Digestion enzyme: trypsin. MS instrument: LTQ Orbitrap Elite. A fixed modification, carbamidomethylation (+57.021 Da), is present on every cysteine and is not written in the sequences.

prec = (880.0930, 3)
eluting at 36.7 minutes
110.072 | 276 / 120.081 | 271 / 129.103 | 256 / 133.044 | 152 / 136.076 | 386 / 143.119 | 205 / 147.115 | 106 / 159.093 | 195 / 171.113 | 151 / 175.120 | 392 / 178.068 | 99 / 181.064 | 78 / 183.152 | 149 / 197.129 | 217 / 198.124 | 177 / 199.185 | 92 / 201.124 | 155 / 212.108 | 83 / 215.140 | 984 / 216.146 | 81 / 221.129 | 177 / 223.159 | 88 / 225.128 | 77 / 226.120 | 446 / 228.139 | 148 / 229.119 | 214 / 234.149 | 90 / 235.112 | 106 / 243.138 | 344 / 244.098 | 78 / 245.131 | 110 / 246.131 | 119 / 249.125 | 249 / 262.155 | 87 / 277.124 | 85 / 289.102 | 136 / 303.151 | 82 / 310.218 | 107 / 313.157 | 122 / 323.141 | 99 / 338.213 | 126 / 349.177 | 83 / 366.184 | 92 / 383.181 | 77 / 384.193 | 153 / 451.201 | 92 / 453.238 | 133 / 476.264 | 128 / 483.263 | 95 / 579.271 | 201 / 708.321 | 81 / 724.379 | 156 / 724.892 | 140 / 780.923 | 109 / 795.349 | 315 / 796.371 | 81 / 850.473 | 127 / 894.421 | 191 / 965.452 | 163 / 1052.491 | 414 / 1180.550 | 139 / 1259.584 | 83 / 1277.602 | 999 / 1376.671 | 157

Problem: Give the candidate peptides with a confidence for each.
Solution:
1. ELLDFCQNNKVPQSAVSEWMSR: almost certain, 99%

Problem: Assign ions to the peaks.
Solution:
y1 175.120
y2 262.155
y4 579.271
y5 708.321
y6 795.349
y7 894.421
y8 965.452
y9 1052.491
y10 1180.550
y11 1277.602
y12 1376.671
b2 243.138
y11-H2O 1259.584
b2-H2O 225.128
b3-H2O 338.213
b4-H2O 453.238
a2 215.140
internal AV-CO 143.119
internal AV 171.113
internal VP 197.129
internal PQ-CO 198.124
internal LD-CO 201.124
internal PQ 226.120
internal LD 229.119
internal PQSA 384.193
internal PQSAV 483.263
imm(F) 120.081
imm(C(cam)) 133.044
imm(W) 159.093